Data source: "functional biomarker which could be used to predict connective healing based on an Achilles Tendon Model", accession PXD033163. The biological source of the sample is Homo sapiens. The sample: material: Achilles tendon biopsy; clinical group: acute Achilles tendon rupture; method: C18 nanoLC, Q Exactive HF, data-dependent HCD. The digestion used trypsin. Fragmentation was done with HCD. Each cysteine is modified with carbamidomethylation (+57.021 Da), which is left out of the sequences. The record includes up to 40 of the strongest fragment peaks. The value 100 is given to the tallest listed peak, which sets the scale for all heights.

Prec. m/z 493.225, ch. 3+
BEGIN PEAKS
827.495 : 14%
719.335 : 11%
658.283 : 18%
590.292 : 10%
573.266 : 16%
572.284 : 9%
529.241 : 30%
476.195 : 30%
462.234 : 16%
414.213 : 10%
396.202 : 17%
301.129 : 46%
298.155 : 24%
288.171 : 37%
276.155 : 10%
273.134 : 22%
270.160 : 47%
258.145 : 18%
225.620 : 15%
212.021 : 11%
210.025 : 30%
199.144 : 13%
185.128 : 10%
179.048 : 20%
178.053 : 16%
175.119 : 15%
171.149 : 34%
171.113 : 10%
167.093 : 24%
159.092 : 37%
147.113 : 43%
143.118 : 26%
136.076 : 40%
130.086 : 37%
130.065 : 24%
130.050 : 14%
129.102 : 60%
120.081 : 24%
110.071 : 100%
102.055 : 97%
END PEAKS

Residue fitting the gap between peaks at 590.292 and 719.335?
Delta = 129.043; match: glutamate (E) (residue mass 129.043).

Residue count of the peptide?
The peptide has 11 residues.

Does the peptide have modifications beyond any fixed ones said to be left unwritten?
No reportable modification.

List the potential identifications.
* HYLDETEQWEK (prob. 99%)

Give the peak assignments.
147.113  y1
276.155  y2
462.234  y3
590.292  y4
719.335  y5
301.129  b2
414.213  b3
529.241  b4
658.283  b5
129.102  y1-H2O
130.086  y1-NH3
258.145  y2-H2O
572.284  y4-H2O
573.266  y4-NH3
396.202  b3-H2O
273.134  a2
102.055  immonium E
110.071  immonium H
136.076  immonium Y
159.092  immonium W